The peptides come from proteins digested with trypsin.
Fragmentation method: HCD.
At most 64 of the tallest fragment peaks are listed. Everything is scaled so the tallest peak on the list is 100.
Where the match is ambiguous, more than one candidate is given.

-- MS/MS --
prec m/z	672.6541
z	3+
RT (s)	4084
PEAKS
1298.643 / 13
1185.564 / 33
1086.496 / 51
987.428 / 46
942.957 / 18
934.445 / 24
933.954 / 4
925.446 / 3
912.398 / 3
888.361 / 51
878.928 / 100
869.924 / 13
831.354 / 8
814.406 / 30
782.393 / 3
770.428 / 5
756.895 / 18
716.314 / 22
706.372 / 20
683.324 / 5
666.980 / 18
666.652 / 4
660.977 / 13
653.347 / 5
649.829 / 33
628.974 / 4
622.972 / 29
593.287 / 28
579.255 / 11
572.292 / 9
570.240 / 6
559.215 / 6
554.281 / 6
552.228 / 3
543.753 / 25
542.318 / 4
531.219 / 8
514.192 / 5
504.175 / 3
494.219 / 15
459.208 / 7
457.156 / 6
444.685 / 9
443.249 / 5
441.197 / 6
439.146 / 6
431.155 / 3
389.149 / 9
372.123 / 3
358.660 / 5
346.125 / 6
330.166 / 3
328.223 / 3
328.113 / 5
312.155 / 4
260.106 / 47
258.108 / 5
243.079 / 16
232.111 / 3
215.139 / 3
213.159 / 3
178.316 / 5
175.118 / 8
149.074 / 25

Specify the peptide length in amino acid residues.
Peptide length = 18 residues.

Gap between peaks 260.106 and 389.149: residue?
Gap: 129.043 | Match: glutamate (E) | Residue mass: 129.043

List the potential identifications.
MQEDTLLVVVGDHGMTDR (very high, 99%)

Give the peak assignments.
175.118 y1; 213.159 LV internal; 215.139 TL internal; 232.111 a2; 243.079 b2-NH3; 258.108 QE internal; 260.106 b2; 312.155 DTL-H2O internal; 328.113 EDT-H2O internal; 328.223 TLL internal; 330.166 DTL internal; 346.125 EDT internal; 358.660 y6 2+; 372.123 b3-NH3; 389.149 b3; 443.249 DTLL internal; 444.685 y8 2+; 459.208 EDTL internal; 494.219 y9 2+; 504.175 b4; 543.753 y10 2+; 579.255 y5; 593.287 y11 2+; 628.974 y17 3+; 649.829 y12 2+; 666.652 prec-H2O 3+; 666.980 prec-NH3 3+; 706.372 y13 2+; 716.314 y6; 756.895 y14 2+; 814.406 y15 2+; 869.924 y16-H2O 2+; 878.928 y16 2+; 888.361 y8; 933.954 y17-H2O 2+; 934.445 y17-NH3 2+; 942.957 y17 2+; 987.428 y9; 1086.496 y10; 1185.564 y11; 1298.643 y12